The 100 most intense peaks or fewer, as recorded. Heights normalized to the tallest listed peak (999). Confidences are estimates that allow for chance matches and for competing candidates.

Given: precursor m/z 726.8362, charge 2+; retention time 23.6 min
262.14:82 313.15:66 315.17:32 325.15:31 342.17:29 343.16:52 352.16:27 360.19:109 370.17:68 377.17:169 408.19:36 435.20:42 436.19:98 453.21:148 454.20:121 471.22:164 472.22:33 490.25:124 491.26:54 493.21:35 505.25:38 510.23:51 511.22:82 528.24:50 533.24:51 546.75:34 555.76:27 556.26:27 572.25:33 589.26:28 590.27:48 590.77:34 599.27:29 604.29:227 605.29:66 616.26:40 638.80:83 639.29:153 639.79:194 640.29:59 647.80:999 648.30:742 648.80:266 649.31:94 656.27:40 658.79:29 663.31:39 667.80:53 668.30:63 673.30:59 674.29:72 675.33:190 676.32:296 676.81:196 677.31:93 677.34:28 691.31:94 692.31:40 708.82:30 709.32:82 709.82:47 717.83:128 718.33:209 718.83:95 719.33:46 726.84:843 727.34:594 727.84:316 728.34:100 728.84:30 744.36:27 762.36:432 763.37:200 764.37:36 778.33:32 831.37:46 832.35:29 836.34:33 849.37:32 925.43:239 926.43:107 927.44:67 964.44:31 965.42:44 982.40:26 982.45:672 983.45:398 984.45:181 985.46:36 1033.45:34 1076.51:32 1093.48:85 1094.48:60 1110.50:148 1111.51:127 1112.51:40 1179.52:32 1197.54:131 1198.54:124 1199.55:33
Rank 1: TGPSQGYSANLDDK [0.99]
Monoisotopic mass: 1451.6529 Da
Mass error: +3.4 ppm
Bonds covered: 12 of 13
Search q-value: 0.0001
Order taken from the database: D13-K14
Peak annotations: y2 262.14; internal-PSQ 313.15; a4 315.17; b4-H2O 325.15; b4 343.16; internal-GPSQ 370.17; y3 377.17; internal-SQGY 436.19; b5-H2O 453.21; y8-H2O^2 454.20; b5 471.22; b5 M+1 472.22; y4 490.25; y4 M+1 491.26; b6-H2O 510.23; b6-NH3 511.22; b6 528.24; internal-PSQGY 533.24; y10-H2O^2 546.75; y10^2 555.76; y10^2 M+1 556.26; y11-H2O^2 590.27; y11-H2O^2 M+1 590.77; y11^2 599.27; y5 604.29; y5 M+1 605.29; y12-H2O^2 638.80; y12-NH3^2 639.29; y12-NH3^2 M+1 639.79; y12-NH3^2 M+2 640.29; y12^2 647.80; y12^2 M+1 648.30; y12^2 M+2 648.80; y12^2 M+3 649.31; a7 663.31; y13-NH3^2 667.80; b7-H2O 673.30; b7-NH3 674.29; y6 675.33; y13^2 676.32; y13^2 M+1 676.81; y13^2 M+2 677.31; b7 691.31; b7 M+1 692.31; precursor-H2O^2 717.83; precursor-NH3^2 718.33; precursor-NH3^2 M+1 718.83; precursor-NH3^2 M+2 719.33; precursor^2 726.84; precursor^2 M+1 727.34; precursor^2 M+2 727.84; precursor^2 M+3 728.34; y7-H2O 744.36; y7 762.36; y7 M+1 763.37; y7 M+2 764.37; b8 778.33; b9-H2O 831.37; b9-NH3 832.35; b9 849.37; y8 925.43; y8 M+1 926.43; y8 M+2 927.44; y9-H2O 964.44; y9-NH3 965.42; y9 982.45; y9 M+1 983.45; y9 M+2 984.45; y9 M+3 985.46; b11 1076.51; y10-NH3 1093.48; y10-NH3 M+1 1094.48; y10 1110.50; y10 M+1 1111.51; y10 M+2 1112.51; y11-H2O 1179.52; y11 1197.54; y11 M+1 1198.54; y11 M+2 1199.55

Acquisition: The analysed material came from Adineta vaga. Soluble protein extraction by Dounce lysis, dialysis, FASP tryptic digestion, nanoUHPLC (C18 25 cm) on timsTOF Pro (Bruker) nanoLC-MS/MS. Conditions of this sample: material: whole animal soluble protein extract. Proteins were subjected to digestion with trypsin. These spectra were measured on timsTOF Pro.